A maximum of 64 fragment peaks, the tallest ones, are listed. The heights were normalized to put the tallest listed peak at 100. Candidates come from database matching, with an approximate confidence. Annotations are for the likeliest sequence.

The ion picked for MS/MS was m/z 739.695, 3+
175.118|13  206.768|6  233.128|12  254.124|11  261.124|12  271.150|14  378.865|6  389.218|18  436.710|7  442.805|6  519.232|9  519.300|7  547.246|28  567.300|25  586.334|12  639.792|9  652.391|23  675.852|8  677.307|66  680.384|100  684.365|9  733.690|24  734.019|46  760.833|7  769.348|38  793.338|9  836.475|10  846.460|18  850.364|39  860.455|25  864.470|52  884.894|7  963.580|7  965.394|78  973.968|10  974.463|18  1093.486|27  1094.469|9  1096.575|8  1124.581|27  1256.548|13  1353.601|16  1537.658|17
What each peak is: 175.118 y1 +R, 793.338 y7, 850.364 y8 +G, 965.394 y9 +D, 1093.486 y10 +K, 547.246 y10(2+), 1256.548 y11 +Y, 1353.601 y12 +P, 677.307 y12(2+), 769.348 y14(2+) +PS, 973.968 y19(2+), 271.150 b2 +NR, 567.300 b6, 680.384 b7 +I, 389.218 b8(2+) +P, 864.470 b9 +S, 1124.581 b11 +PY, 684.365 b13(2+) +KD, 760.833 y14-NH3(2+), 254.124 b2-NH3, 846.460 b9-H2O, 675.852 b13-NH3(2+), 652.391 a7, 836.475 a9, 733.690 precursor-H2O(3+), 734.019 precursor-NH3(3+), 233.128 internal PY-CO, 261.124 internal PY, 974.463 y19(2+) 13C
Interpretation: NRPAGAIPSPYKDGSSNNSER
Confidence: firm
Alternatives: none in contention
Modifications: none
Calculated mass: 2216.0570 Da
Backbone bonds with an ion: 11 of 20
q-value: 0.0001

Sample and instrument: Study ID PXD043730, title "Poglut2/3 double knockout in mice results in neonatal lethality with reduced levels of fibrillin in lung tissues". Organism(s): Mus musculus. Peptides were produced with trypsin as the protease. Precursors were fragmented using HCD; instrument: Q Exactive.